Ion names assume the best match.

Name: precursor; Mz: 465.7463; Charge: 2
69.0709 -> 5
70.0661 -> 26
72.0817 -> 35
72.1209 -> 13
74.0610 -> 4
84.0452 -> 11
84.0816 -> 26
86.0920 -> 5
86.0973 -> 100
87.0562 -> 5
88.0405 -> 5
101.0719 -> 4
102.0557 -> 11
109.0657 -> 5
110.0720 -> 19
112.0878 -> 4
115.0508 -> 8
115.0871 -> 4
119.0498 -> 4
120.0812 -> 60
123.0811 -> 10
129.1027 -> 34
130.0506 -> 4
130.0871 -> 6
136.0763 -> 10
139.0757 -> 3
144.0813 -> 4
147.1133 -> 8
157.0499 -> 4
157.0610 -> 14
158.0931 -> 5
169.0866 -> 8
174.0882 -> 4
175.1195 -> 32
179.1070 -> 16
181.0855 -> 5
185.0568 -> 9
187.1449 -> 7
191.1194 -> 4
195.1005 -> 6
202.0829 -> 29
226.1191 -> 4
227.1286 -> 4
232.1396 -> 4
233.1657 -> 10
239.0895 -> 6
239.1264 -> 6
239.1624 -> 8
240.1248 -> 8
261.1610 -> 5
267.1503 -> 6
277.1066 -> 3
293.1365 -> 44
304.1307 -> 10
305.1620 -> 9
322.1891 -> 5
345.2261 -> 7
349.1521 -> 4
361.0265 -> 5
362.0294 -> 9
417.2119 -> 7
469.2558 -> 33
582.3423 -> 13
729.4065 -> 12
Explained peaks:
175.1195,y_1
322.1891,y_2
469.2558,y_3
582.3423,y_4
729.4065,y_5
202.0829,b_2
349.1521,b_3
158.0931,y_1-17
305.1620,y_2-17
185.0568,b_2-17
174.0882,a_2
86.0973,Imm-L/I
87.0562,Imm-N
112.0878,Imm-R-17
120.0812,Imm-F
Call: SNFIFFR (0.99)
Elemental formula: C46H63N11O10
Theoretical neutral mass: 929.4759 Da
Precursor mass error: +2.3 ppm
Matched intensity: 41%
Bond coverage: 5 of 6
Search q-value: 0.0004
Protein: DUF5666 domain-containing protein (NITMOv2_4586, A0A0K2GJD1)
Organism: Nitrospira moscoviensis
Precursor neutral mass: 929.478 Da

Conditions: organism=Nitrospira moscoviensis. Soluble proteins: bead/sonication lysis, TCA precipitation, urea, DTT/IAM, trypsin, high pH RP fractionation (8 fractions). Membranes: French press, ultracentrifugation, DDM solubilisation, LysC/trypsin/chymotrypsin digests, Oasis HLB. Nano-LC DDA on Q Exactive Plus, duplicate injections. The sample: strain: M-1; genome: NZ_CP011801.1; material: cells; medium: NOB mineral salts medium with nitrite; setting: membrane bioreactor, steady state; extract: membrane protein fraction (DDM solubilised). Enzyme used for proteolysis: trypsin.